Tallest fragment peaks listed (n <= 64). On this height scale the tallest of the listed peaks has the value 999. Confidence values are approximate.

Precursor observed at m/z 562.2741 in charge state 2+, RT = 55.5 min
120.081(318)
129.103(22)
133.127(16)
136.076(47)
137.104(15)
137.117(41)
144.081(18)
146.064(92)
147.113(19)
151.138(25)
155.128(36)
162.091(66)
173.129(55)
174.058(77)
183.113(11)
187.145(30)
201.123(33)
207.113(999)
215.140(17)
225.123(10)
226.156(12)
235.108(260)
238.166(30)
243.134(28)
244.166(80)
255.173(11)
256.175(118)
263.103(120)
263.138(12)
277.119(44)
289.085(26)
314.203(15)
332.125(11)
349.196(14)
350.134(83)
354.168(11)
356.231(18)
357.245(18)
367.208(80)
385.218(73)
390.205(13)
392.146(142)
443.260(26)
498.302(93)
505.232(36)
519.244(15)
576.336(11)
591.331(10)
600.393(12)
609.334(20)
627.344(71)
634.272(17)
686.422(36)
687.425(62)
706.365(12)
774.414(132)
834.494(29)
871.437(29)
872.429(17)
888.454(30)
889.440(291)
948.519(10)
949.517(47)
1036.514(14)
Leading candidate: SFDFEIETK(+8)
Reliability: 99%
Calculated mass: 1122.5325 Da
Precursor mass error: +1.1 ppm
Explained intensity: 75%
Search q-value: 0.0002
From protein: FACT complex subunit SSRP1 (SSRP1, Q08945)
Residues: 388-396
Residues whose order the peaks leave open: none
Labelled peaks:
120.081 immonium F
137.117 y1-H2O
155.128 y1
207.113 a2
215.140 internal-EI-CO
225.123 internal-EI-H2O
235.108 b2
238.166 y2-H2O
243.134 internal-EI
256.175 y2
263.103 internal-FD
277.119 internal-FE
332.125 b3-H2O
350.134 b3
367.208 y3-H2O
385.218 y3
390.205 internal-FEI
392.146 internal-DFE
498.302 y4
505.232 internal-DFEI
519.244 internal-FEIE
609.334 y5-H2O
627.344 y5
774.414 y6
871.437 y7-H2O
889.440 y7
1036.514 y8

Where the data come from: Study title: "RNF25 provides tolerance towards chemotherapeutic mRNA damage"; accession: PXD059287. Sample: Homo sapiens. Sample conditions: strain: HAP1; material: cells; dose: 5 µM; time: 4 hours; extract: diGly (ubiquitin remnant) peptide enrichment. Protease for the digest: trypsin. The mass spectrometer used was Q Exactive Plus, with HCD as the fragmentation method.